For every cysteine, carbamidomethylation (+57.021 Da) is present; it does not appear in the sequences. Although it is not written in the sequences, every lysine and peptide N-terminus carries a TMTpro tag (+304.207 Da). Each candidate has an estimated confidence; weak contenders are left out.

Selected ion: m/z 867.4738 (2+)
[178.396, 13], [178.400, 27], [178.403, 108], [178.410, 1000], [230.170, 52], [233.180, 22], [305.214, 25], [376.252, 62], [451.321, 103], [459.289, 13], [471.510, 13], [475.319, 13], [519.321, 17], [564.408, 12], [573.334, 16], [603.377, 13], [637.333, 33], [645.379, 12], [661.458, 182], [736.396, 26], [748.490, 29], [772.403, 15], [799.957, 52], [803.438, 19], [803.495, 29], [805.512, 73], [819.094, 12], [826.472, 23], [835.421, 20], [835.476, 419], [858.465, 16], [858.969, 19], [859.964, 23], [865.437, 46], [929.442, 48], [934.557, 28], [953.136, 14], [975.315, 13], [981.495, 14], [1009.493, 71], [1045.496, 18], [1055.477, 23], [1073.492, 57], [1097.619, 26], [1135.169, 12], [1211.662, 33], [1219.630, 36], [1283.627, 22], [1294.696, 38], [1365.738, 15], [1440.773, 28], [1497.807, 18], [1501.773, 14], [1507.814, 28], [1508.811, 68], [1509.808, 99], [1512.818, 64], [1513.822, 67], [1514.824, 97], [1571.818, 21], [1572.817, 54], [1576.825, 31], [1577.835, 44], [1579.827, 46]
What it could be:
1. AM(ox)NYEGSPIK | almost certain, 99%
Mods: oxidation on M2
Precursor error: +0.9 ppm
From protein: Nucleophosmin (NPM1, P06748)
Position in protein: 64-73
Protein's organism: Homo sapiens
Neutral mass: 1732.933 Da
Cleavage: one end was not made by the enzyme
Fragment ions:
- 451.321: y1
- 564.408: y2
- 661.458: y3
- 748.490: y4
- 805.512: y5
- 934.557: y6
- 1097.619: y7
- 1211.662: y8
- 376.252: b1
- 637.333: b3
- 929.442: b5
- 1073.492: b7
- 1283.627: b9
- 1294.696: y9-64
- 459.289: b2-64
- 573.334: b3-64
- 736.396: b4-64
- 865.437: b5-64
- 1009.493: b7-64
- 1055.477: b7-18
- 1219.630: b9-64
- 1045.496: a7
- 835.476: parent-64(2+)
- 858.465: parent-18(2+)
- 858.969: parent-17(2+)
- 305.214: cleaved tag

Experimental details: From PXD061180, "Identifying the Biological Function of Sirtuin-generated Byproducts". Species sampled: Homo sapiens. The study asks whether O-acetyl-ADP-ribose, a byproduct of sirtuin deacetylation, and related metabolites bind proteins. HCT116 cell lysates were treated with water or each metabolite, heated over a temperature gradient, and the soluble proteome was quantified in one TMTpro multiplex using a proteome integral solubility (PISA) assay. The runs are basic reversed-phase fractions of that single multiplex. Recorded for this sample: strain: HCT116; material: cell lysate; extract: soluble fraction after 48-58 °C heat gradient; multiplexed treatments: water control, O-acetyl-ADP-ribose, ADP-ribose, nicotinamide, NAD, AMP (1 mM each). Enzyme used for proteolysis: trypsin. Acquisition: HCD on Orbitrap Fusion Lumos.